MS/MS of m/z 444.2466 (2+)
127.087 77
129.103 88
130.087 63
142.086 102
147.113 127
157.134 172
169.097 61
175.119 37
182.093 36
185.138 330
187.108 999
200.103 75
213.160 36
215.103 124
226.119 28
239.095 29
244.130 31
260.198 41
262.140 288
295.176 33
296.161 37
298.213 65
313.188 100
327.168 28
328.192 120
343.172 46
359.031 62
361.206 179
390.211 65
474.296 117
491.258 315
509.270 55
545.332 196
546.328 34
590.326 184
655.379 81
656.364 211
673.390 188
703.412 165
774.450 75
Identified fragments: 147.113 [y1] | 262.140 [y2] | 361.206 [y3] | 474.296 [y4] | 545.332 [y5] | 673.390 [y6] | 215.103 [b2] | 129.103 [y1-H2O] | 130.087 [y1-NH3] | 244.130 [y2-H2O] | 655.379 [y6-H2O] | 656.364 [y6-NH3] | 328.192 [y6-H2O++] | 509.270 [b5-H2O] | 187.108 [a2] | 200.103 [internal QA] | 213.160 [internal LV] | 313.188 [internal QAL]
Interpretation: DVQALVDK, probability 0.99
Modifications: none
Theoretical neutral mass: 886.4760 Da
Mass error: +3.0 ppm
Share of listed intensity explained: 60%
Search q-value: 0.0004
Organism: Brucella abortus
Stretches of unproven order: D1-V2

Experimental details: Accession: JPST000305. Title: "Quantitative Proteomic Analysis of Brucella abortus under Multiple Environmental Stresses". Species of origin: Brucella abortus. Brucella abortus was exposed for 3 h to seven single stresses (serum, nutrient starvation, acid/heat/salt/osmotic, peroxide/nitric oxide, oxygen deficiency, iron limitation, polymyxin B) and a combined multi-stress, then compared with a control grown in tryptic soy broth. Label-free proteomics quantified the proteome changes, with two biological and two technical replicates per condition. Cells were washed, sonicated in lysis buffer, then proteins were reduced, alkylated and trypsin-digested in solution. Nano-LC C18, 195 min gradient, Q Exactive HF, data-dependent top-15 HCD, label-free quantification with Proteome Discoverer/SEQUEST. Conditions of this sample: strain: 104-M; material: cells. Digestion of the proteins employed trypsin.